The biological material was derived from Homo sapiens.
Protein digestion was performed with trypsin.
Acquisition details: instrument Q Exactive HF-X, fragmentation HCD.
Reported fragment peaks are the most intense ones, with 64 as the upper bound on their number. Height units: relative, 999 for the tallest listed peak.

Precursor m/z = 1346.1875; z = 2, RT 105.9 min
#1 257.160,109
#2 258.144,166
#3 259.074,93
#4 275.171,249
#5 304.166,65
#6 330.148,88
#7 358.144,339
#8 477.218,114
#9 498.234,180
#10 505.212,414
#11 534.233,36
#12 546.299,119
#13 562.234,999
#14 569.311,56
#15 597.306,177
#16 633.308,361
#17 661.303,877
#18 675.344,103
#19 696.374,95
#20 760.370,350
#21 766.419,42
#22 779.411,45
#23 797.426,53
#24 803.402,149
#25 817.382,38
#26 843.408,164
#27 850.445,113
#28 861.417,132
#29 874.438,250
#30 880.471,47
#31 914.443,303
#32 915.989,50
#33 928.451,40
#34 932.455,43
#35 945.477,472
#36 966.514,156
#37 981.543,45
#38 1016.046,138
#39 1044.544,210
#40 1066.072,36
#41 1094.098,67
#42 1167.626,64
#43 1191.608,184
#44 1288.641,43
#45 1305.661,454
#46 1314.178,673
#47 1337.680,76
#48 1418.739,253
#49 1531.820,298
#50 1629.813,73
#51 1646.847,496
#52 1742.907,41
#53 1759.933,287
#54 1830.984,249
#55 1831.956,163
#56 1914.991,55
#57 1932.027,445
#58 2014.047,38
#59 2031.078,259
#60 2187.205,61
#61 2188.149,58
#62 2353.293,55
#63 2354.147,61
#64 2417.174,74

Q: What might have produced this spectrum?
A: [Gln->pyro-Glu]-QM[Oxidation]VFGVVTAIDLLNFVAAQERDQK (confidence 0.99)

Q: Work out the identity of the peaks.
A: 257.16 -> y2-H2O; 258.14 -> y2-NH3; 259.07 -> b2; 275.17 -> y2; 304.17 -> internal-VFG; 330.15 -> a3; 358.14 -> b3; 477.22 -> a4; 498.23 -> b5-CH4SO; 505.21 -> b4; 546.30 -> y4; 562.23 -> b5; 597.31 -> b6-CH4SO; 633.31 -> a6; 661.30 -> b6; 675.34 -> y5; 696.37 -> b7-CH4SO; 760.37 -> b7; 766.42 -> y13++; 803.40 -> y6; 843.41 -> b8-H2O; 861.42 -> b8; 874.44 -> y7; 880.47 -> y15++; 914.44 -> b9-H2O; 915.99 -> y16++; 928.45 -> y8-NH3; 932.46 -> b9; 945.48 -> y8; 966.51 -> y17++; 981.54 -> b10-CH4SO; 1016.05 -> y18++; 1044.54 -> y9; 1094.10 -> y20++; 1167.63 -> y21++; 1191.61 -> y10; 1305.66 -> y11; 1337.68 -> precursor-NH3++; 1418.74 -> y12; 1531.82 -> y13; 1646.85 -> y14; 1742.91 -> y15-NH3; 1759.93 -> y15; 1830.98 -> y16; 1914.99 -> y17-NH3; 1932.03 -> y17; 2014.05 -> y18-NH3; 2031.08 -> y18

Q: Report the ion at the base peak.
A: Ion: b5. m/z: 562.234. Corresponds to the first 5 residues (QMVFG), charge 1+.

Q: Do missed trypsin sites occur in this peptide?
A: 1 found, after R21.

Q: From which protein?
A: Cystathionine beta-synthase (CBS, P35520), residues 528 to 551.